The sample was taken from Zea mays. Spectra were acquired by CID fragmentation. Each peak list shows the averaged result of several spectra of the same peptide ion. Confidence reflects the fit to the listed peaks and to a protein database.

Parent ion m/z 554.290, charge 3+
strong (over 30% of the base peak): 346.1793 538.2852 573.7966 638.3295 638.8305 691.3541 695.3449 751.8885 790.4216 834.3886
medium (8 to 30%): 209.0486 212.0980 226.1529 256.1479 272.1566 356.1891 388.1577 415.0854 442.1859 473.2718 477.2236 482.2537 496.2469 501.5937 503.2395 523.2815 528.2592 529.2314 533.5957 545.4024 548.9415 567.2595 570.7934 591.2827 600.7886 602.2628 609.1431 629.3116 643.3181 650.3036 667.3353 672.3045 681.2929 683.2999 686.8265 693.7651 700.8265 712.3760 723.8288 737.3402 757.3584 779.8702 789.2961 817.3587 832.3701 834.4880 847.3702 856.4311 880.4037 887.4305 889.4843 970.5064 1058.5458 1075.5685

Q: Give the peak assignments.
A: y5 (691.35) | y5²⁺ (346.18) | y6 (790.42) | y7 (889.48) | y8 (1075.57) | y8²⁺ (538.29) | y9²⁺ (573.80) | y10²⁺ (638.33) | y11²⁺ (695.34) | y12²⁺ (751.89) | y12³⁺ (501.59) | b3 (272.16) | y8-NH3 (1058.55) | y10-H2O²⁺ (629.31) | y11-NH3²⁺ (686.83) | y10²⁺ M+1 (638.83)

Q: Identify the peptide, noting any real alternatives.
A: GTLNEAWVVHHLER (prob. 0.99)